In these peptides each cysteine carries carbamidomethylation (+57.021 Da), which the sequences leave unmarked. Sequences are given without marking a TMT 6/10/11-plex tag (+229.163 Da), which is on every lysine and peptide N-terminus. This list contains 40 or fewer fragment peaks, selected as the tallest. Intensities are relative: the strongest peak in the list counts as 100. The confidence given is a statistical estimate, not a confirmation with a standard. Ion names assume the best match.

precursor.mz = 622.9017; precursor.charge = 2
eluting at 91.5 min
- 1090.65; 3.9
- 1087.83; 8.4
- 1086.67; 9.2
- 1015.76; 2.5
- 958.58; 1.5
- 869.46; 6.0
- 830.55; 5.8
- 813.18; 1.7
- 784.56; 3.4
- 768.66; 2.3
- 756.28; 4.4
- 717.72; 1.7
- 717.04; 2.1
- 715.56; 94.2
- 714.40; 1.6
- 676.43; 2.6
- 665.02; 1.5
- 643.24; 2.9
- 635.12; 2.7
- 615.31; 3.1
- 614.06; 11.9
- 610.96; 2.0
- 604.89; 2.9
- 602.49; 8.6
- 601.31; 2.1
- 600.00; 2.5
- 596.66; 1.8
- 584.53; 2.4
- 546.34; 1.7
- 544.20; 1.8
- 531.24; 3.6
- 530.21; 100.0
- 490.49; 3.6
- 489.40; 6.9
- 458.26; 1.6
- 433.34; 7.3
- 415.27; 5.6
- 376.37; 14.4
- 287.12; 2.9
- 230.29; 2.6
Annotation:
376.37	y(1)+ +K
489.40	y(2)+ +I
602.49	y(3)+ +L
715.56	y(4)+ +L
830.55	y(5)+ +N[Deamidated]
287.12	b(1)+ +G
415.27	b(2)+ +Q
530.21	b(3)+ +N[Deamidated]
643.24	b(4)+ +L
756.28	b(5)+ +L
869.46	b(6)+ +I
584.53	y(3)-H2O+
614.06	prec-H2O++
531.24	b(3)+ iso1
Peptide call: GQN[Deamidated]LLIK
Posterior probability: 99%
PTMs: deamidation on N3
Calculated mass: 1243.7906 Da
Backbone bonds with an ion: 6 of 6
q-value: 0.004
Protein: Calnexin 1 (PAPYR_8154, A0ABQ8UFE8)
Position in protein: 191-197
Taxon: Paratrimastix pyriformis
Neutral mass: 1243.789 Da
Order not shown by the fragments: none

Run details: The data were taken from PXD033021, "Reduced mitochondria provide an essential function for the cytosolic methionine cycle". The biological material was derived from Paratrimastix pyriformis. Recorded for this sample: material: cells; tmt channels: differential centrifugation subcellular fractions (LOPIT). Proteolytic enzyme: trypsin. MS instrument: Orbitrap Fusion | fragmentation: CID. Fragments were measured at unit resolution, so match them within 0.5 m/z.